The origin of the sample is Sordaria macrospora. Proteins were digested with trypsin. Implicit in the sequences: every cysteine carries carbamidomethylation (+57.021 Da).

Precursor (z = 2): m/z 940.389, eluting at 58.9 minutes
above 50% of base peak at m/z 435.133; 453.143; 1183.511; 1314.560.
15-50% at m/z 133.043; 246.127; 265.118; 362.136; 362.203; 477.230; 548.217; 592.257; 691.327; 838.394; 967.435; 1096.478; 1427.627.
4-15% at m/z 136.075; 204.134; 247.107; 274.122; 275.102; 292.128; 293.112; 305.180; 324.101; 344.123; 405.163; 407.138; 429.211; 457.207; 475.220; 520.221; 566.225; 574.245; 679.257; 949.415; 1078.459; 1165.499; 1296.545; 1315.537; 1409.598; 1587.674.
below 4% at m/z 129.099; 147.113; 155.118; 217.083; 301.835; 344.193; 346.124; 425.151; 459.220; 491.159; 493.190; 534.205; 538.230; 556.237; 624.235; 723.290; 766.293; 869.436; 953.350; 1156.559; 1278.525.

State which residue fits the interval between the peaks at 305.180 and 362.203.
The gap is 57.023, which matches glycine (G), residue mass 57.021.

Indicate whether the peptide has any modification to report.
No.

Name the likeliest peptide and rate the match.
EYCIMSEEFVDDGTGK
Reliability: 99%

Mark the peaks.
133.043 = imm C(cam), 136.075 = imm Y, 147.113 = y1, 204.134 = y2, 217.083 = internal-SE, 246.127 = internal-CI-CO, 265.118 = a2, 274.122 = internal-CI, 275.102 = b2-H2O, 293.112 = b2, 305.180 = y3, 324.101 = internal-YC, 344.193 = y4-H2O, 346.124 = internal-SEE, 362.203 = y4, 405.163 = internal-CIM, 425.151 = a3, 435.133 = b3-H2O, 453.143 = b3, 459.220 = y5-H2O, 475.220 = y9-H2O²⁺, 477.230 = y5, 493.190 = internal-SEEF, 538.230 = a4, 548.217 = b4-H2O, 566.225 = b4, 574.245 = y6-H2O, 592.257 = y6, 679.257 = b5-H2O, 691.327 = y7, 766.293 = b6-H2O, 838.394 = y8, 967.435 = y9, 1078.459 = y10-H2O, 1096.478 = y10, 1165.499 = y11-H2O, 1183.511 = y11, 1296.545 = y12-H2O, 1314.560 = y12, 1427.627 = y13, 1587.674 = y14

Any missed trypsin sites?
Zero.

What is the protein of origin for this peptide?
Glutamate synthase [NADH] (SMACR_02431, A0A8S8ZNE8), residues 1967 to 1982.